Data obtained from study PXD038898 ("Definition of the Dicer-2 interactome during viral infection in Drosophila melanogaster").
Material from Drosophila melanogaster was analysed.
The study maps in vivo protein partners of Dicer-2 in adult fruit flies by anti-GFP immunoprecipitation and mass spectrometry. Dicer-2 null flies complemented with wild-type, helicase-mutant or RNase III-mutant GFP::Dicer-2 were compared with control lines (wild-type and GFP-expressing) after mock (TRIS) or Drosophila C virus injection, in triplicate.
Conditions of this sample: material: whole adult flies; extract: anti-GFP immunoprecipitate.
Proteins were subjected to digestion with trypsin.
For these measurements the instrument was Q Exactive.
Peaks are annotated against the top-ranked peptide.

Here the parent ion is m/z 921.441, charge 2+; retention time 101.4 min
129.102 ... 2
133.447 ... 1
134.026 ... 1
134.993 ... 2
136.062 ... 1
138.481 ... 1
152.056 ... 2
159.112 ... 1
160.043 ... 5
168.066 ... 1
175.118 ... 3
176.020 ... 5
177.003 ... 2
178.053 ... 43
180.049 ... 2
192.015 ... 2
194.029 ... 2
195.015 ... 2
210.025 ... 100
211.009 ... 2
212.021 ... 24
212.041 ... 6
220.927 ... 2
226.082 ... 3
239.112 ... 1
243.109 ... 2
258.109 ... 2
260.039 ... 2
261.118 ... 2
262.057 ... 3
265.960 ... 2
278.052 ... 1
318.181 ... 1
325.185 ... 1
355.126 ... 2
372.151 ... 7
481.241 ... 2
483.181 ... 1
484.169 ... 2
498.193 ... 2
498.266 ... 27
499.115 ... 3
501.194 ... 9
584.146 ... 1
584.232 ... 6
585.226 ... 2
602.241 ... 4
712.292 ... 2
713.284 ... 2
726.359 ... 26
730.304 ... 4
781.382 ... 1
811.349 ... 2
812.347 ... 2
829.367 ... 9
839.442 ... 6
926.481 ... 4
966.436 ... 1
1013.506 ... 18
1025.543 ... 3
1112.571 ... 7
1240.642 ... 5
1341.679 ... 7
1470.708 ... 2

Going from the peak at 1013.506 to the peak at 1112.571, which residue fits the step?
Taking the difference yields 99.065, in agreement with valine (V), residue mass 99.068.

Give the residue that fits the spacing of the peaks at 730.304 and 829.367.
Observed difference: 99.063. Matching residue: valine (V). Residue mass: 99.068.

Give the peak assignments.
175.118 -> y1+; 226.082 -> b2-H2O+; 243.109 -> int NQ; 258.109 -> int QE; 355.126 -> b3-NH3+; 372.151 -> b3+; 481.241 -> y4-NH3+; 483.181 -> b4-H2O+; 484.169 -> b4-NH3+; 498.266 -> y4+; 501.194 -> b4+; 584.232 -> b5-H2O+; 602.241 -> b5+; 712.292 -> b6-H2O+; 726.359 -> y6+; 730.304 -> b6+; 811.349 -> b7-H2O+; 812.347 -> b7-NH3+; 829.367 -> b7+; 839.442 -> y7+; 926.481 -> y8+; 1013.506 -> y9+; 1112.571 -> y10+; 1240.642 -> y11+; 1341.679 -> y12+

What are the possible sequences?
[+42.0106]-SNQETQVSSLPMPPER (firm, 99%)

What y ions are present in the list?
y1, y4, y6, y7, y8, y9, y10, y11 and y12.